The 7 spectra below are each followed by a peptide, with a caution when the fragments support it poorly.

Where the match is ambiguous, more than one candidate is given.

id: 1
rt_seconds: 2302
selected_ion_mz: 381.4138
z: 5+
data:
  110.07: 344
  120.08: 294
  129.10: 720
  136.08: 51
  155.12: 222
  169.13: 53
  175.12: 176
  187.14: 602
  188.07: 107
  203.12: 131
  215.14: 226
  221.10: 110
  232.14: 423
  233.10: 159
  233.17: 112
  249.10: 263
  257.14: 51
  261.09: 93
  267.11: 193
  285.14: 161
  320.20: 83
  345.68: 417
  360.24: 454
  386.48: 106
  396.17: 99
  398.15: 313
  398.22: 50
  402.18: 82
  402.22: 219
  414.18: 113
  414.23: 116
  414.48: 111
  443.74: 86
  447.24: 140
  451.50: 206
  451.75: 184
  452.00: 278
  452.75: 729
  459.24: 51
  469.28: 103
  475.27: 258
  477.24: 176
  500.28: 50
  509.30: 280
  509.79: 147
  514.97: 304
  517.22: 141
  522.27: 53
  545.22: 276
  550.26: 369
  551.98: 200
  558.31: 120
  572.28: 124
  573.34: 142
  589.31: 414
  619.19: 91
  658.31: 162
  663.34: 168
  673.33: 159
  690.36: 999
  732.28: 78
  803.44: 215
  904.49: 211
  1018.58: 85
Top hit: (carb)-RSTGKANKITITNDKGR
Estimated confidence: probable
Ion assignments:
- 175.12: y1
- 232.14: y2
- 345.68: y6^2+
- 360.24: y3
- 402.22: y7^2+
- 443.74: b8^2+
- 452.75: y8^2+
- 475.27: y4
- 500.28: b9^2+
- 509.30: y9^2+
- 572.28: y5-NH3
- 573.34: y10^2+
- 589.31: y5
- 673.33: y6-NH3
- 690.36: y6
- 803.44: y7
- 904.49: y8

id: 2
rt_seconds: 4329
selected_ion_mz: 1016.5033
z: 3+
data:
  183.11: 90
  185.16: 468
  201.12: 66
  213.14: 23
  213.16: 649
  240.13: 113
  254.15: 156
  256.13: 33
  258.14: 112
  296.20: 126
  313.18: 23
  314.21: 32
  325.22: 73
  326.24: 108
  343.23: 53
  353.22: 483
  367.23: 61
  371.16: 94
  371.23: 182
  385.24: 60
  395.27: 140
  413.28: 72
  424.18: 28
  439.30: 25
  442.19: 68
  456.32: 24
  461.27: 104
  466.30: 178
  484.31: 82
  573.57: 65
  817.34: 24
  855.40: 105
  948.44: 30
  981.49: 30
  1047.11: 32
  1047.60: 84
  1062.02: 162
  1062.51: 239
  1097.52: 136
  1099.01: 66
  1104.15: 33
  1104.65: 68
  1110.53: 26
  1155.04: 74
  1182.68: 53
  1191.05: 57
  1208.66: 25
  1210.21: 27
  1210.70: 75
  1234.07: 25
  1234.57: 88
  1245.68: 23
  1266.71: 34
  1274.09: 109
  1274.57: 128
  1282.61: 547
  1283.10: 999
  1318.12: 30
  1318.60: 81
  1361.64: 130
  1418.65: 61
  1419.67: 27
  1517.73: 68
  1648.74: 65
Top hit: VIISAPSADAPMFVMGVN(deam)HEKYDNSLKI
Estimated confidence: uncertain
Other possibilities: VIISAPSADAPMFVMGVNHEKYDN(deam)SLKI [uncertain]
Same sequence; the site is what is uncertain.
Ion assignments for the first candidate:
- 185.16: a2
- 213.16: b2
- 256.13: int SAP
- 296.20: int IIS-H2O
- 314.21: int IIS
- 326.24: b3
- 371.16: int PSAD
- 385.24: int IISA
- 395.27: b4-H2O
- 413.28: b4
- 442.19: int PSADA
- 456.32: a5
- 466.30: b5-H2O
- 484.31: b5
- 1062.02: y18^2+
- 1062.51: y18^2+ isotope
- 1097.52: y19^2+
- 1155.04: y20^2+
- 1234.07: y22^2+
- 1274.09: y23-NH3^2+
- 1282.61: y23^2+
- 1283.10: y23^2+ isotope
- 1318.12: y24^2+
- 1361.64: y25^2+

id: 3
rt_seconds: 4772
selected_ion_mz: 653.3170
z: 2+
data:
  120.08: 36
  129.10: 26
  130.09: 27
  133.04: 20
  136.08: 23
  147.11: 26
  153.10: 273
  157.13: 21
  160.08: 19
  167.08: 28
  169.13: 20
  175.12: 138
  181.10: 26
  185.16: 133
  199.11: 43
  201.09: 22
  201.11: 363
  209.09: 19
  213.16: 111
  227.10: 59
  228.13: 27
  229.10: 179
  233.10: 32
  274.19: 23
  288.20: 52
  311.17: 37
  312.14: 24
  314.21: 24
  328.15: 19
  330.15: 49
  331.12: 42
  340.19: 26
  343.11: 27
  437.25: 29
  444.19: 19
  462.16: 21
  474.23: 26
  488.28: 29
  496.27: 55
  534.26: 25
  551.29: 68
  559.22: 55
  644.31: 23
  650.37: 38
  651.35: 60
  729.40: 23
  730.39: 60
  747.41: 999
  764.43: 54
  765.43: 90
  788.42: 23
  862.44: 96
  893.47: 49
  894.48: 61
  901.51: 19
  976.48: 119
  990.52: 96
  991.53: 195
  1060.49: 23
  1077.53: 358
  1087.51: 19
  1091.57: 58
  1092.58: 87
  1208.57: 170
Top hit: PMTNDPVNYVR
Estimated confidence: secure
Ion assignments:
- 136.08: immonium Y
- 175.12: y1
- 201.11: a2
- 229.10: b2
- 233.10: int MT
- 274.19: y2
- 311.17: int PVN
- 312.14: b3-H2O
- 330.15: b3
- 331.12: int TND
- 437.25: y3
- 444.19: b4
- 462.16: int MTND
- 474.23: int PVNY
- 534.26: y4-NH3
- 551.29: y4
- 559.22: b5
- 644.31: precursor-H2O^2+
- 650.37: y5
- 730.39: y6-NH3
- 747.41: y6
- 862.44: y7
- 976.48: y8
- 1077.53: y9
- 1208.57: y10

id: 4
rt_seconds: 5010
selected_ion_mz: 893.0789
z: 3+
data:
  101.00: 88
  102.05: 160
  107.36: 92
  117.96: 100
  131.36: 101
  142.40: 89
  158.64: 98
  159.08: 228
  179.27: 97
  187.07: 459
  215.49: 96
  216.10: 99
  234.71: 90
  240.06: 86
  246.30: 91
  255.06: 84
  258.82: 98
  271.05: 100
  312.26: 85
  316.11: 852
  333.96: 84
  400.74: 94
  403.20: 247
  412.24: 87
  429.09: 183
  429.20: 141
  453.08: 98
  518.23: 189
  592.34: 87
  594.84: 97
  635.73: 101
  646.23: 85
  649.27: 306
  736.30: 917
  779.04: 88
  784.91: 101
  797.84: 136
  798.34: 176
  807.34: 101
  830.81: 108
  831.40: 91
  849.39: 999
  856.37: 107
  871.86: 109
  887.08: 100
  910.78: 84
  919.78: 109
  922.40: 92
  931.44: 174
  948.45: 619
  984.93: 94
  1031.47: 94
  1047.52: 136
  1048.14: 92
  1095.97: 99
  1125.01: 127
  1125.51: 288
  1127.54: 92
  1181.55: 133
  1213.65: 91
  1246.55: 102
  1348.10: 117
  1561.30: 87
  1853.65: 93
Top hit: DAELSQMQSHISDTSVVLSMDNNR
Estimated confidence: probable
Ion assignments:
- 102.05: immonium E
- 159.08: a2
- 187.07: b2
- 216.10: int SQ
- 316.11: b3
- 403.20: y3
- 429.20: b4
- 518.23: y4
- 649.27: y5
- 736.30: y6
- 807.34: b15-NH3^2+
- 849.39: y7
- 856.37: b16-H2O^2+
- 887.08: precursor-H2O^3+
- 931.44: y8-NH3
- 948.45: y8
- 1047.52: y9
- 1125.01: y20^2+
- 1125.51: y20^2+ isotope
- 1181.55: y21^2+

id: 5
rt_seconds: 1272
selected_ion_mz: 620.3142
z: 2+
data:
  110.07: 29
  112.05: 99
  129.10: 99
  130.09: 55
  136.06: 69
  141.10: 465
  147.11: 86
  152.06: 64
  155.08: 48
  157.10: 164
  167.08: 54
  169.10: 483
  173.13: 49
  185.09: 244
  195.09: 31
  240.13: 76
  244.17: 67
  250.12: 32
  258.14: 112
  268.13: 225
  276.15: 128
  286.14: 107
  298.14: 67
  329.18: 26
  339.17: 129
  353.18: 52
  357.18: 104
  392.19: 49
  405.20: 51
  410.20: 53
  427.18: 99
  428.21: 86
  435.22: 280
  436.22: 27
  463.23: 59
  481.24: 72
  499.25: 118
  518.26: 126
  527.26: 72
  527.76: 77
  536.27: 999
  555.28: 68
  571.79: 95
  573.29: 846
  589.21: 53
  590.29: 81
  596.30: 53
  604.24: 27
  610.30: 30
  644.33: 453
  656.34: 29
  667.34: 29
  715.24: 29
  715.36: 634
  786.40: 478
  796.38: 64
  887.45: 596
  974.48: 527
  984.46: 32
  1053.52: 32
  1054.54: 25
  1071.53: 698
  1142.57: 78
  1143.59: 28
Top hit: PAPSTAAAPAEEK
Estimated confidence: secure
Ion assignments:
- 129.10: y1-H2O
- 130.09: y1-NH3
- 141.10: a2
- 147.11: y1
- 157.10: int PS-CO
- 167.08: int PS-H2O
- 169.10: b2
- 185.09: int PS
- 240.13: int AAP
- 258.14: y2-H2O
- 268.13: int PST-H2O
- 276.15: y2
- 286.14: int PST
- 298.14: int PAE
- 353.18: b4
- 357.18: int APST
- 405.20: y3
- 427.18: int PAEE
- 428.21: int PSTAA
- 435.22: y9-H2O^2+
- 436.22: b5-H2O
- 499.25: int PSTAAA
- 527.26: y11-H2O^2+
- 527.76: y11-H2O^2+ isotope
- 536.27: y11^2+
- 555.28: y5-H2O
- 571.79: y12^2+
- 573.29: y5
- 596.30: b7
- 644.33: y6
- 667.34: b8
- 715.36: y7
- 786.40: y8
- 887.45: y9
- 974.48: y10
- 1053.52: y11-H2O
- 1071.53: y11
- 1142.57: y12

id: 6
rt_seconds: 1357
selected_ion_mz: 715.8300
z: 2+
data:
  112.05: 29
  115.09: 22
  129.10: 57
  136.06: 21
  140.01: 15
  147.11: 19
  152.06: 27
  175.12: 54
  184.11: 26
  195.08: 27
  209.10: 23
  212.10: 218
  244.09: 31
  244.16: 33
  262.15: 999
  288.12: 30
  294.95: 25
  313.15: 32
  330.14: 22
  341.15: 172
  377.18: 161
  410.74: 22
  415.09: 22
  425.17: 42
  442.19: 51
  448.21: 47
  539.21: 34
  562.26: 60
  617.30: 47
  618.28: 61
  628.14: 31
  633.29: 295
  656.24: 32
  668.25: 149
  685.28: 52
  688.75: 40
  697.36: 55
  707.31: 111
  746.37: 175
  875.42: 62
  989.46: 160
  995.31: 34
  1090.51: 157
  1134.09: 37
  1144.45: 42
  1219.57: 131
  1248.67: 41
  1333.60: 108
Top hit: PNETNEIANAN(deam)SR
Estimated confidence: secure
Ion assignments:
- 175.12: y1
- 184.11: a2
- 195.08: b2-NH3
- 212.10: b2
- 244.09: int NE
- 262.15: y2
- 313.15: a3
- 341.15: b3
- 377.18: y3
- 425.17: b4-NH3
- 442.19: b4
- 448.21: y4
- 539.21: b5-NH3
- 562.26: y5
- 633.29: y6
- 668.25: b6-NH3
- 685.28: b6
- 707.31: precursor-NH3^2+
- 746.37: y7
- 875.42: y8
- 989.46: y9
- 1090.51: y10
- 1219.57: y11
- 1333.60: y12

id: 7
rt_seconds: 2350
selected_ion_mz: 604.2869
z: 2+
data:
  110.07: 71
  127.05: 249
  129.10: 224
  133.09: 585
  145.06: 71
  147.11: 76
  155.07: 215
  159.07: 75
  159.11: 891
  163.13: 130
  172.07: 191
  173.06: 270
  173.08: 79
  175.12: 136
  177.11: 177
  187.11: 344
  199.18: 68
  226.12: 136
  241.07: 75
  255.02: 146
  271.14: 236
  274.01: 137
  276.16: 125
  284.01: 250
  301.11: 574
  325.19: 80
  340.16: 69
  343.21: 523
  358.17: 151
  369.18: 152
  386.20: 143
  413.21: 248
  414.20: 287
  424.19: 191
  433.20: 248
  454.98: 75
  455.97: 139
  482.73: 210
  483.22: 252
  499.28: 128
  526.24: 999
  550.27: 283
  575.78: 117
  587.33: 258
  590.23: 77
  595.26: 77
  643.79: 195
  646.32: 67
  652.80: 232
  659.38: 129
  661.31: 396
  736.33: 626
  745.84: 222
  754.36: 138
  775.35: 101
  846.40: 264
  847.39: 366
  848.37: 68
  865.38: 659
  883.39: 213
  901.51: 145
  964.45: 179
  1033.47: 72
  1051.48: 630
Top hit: GVSVEGEHHEK
Estimated confidence: secure
Ion assignments:
- 110.07: immonium H
- 129.10: a2
- 147.11: y1
- 226.12: b3-H2O
- 276.16: y2
- 325.19: b4-H2O
- 340.16: y5^2+
- 413.21: y3
- 424.19: y7-H2O^2+
- 433.20: y7^2+
- 482.73: y8^2+
- 526.24: y9^2+
- 550.27: y4
- 575.78: y10^2+
- 661.31: y5-H2O
- 736.33: y6
- 865.38: y7
- 964.45: y8
- 1033.47: y9-H2O
- 1051.48: y9

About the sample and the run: The sample material stems from Homo sapiens. The peptide ions were fragmented by HCD.